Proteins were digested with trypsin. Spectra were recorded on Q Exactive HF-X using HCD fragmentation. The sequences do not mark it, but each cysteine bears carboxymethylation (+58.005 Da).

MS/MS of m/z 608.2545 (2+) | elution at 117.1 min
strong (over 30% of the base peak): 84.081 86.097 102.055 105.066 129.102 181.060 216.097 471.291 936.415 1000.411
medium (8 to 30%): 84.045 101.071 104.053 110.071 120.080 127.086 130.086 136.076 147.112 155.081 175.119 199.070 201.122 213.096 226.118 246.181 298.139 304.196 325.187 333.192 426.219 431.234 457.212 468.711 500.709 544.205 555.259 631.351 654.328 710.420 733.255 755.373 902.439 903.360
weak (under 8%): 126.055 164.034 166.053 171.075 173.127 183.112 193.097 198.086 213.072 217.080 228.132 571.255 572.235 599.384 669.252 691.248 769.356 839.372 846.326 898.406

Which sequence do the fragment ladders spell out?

The neutral mass calculated from the precursor m/z 608.2545 and charge 2+ is 1214.494 Da.

y ladder, read from the C-terminal end, beginning with water plus a proton (19.018):
y1 147.112: +128.094 = K
y3 457.212: +310.100 = a gap that could be M(+15.99) + Y
y4 572.235: +115.023 = possibly D
y5 733.255: +161.020 = C(+58.01)
y6 846.326: +113.071 = L/I
y7 903.360: +57.034 = G
y8 1000.411: +97.051 = P
From the final y ion to the whole peptide (MH+): 215.09 = a gap that could be N + T, or Q + S

These singly charged ions give only part of the sequence: [gap 215.09]PGLC[gap 115.023][gap 310.100]K. L stands for leucine or isoleucine, which have the same mass.

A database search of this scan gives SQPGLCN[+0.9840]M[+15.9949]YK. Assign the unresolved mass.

SQ weighs 215.091, for the gap of 215.09.
N[+0.9840] weighs 115.027, for the gap of 115.023.
M[+15.9949]Y weighs 310.099, for the gap of 310.100.
Its calculated mass is 1214.495 Da, and the precursor gives 1214.494.

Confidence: high
Identified fragments: 129.10 is y1-H2O, 216.10 is b2, 86.10 is L/I immonium, 84.08 is K-NH3 immonium, 936.42 is y8-CH4SO, 1000.41 is y8, 199.07 is b2-NH3, 147.11 is y1, 130.09 is y1-NH3, 84.05 is Q-NH3 immonium, 500.71 is y8 2+, 136.08 is Y immonium, 101.07 is Q immonium, 903.36 is y7, 733.26 is y5, 468.71 is y8-CH4SO 2+, 457.21 is y3, 544.21 is internal PGLCN[+0.9840], 104.05 is M immonium, 198.09 is b2-H2O, 846.33 is y6, 572.24 is y4, 669.25 is y5-CH4SO